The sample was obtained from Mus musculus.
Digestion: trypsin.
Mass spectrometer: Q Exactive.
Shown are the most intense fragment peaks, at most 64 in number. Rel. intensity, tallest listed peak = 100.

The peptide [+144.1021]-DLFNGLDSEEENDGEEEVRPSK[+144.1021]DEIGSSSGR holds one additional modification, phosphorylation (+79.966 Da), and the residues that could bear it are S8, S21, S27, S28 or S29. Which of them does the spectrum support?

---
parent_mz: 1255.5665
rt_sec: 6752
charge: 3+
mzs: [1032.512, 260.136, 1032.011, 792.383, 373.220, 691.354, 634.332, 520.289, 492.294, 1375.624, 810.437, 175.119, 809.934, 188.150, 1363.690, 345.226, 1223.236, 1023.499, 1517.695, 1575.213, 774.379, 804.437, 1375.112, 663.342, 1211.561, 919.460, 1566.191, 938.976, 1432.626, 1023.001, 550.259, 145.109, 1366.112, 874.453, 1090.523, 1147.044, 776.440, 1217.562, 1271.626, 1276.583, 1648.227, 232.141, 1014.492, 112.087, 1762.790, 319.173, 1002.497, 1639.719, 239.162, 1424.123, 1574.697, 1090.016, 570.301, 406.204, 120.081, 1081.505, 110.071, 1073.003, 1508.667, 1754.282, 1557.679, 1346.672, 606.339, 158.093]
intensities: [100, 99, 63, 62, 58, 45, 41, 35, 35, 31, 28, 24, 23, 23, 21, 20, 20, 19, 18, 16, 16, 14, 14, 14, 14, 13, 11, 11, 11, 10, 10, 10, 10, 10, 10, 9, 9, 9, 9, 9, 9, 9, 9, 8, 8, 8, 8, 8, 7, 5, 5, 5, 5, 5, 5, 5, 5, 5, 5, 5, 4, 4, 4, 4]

Compatible with y14^2+ at 809.934, y18^2+ at 1032.011 and y12 at 1363.690: S8. Not compatible: S21. y8 at 792.383, y14^2+ at 809.934 and y18^2+ at 1032.011 will fit S8 but will not fit S27. y8 at 792.383, y14^2+ at 809.934 and y18^2+ at 1032.011 will fit S8 but will not fit S28. The site is S8, and the peptide is written [+144.1021]-DLFNGLDS[+79.9663]EEENDGEEEVRPSK[+144.1021]DEIGSSSGR.

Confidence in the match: firm
Marked peaks: 175.119 is y1 | 232.141 is y2 | 319.173 is y3 | 406.204 is y4 | 550.259 is y6 | 663.342 is y7 | 792.383 is y8 | 1363.690 is y12 | 809.934 is y14^2+ | 874.453 is y15^2+ | 938.976 is y16^2+ | 1032.011 is y18^2+ | 260.136 is b1 | 373.220 is b2 | 520.289 is b3 | 634.332 is b4 | 691.354 is b5 | 804.437 is b6 | 919.460 is b7 | 158.093 is y1-NH3 | 774.379 is y8-H2O | 1346.672 is y12-NH3 | 1023.001 is y18-H2O^2+ | 1023.499 is y18-NH3^2+ | 1375.624 is b11-H3PO4 | 345.226 is a2 | 492.294 is a3 | 606.339 is a4 | 776.440 is a6 | 112.087 is imm R-NH3 | 120.081 is imm F | 145.109 is tag ion | 810.437 is y14^2+ isotope | 1032.512 is y18^2+ isotope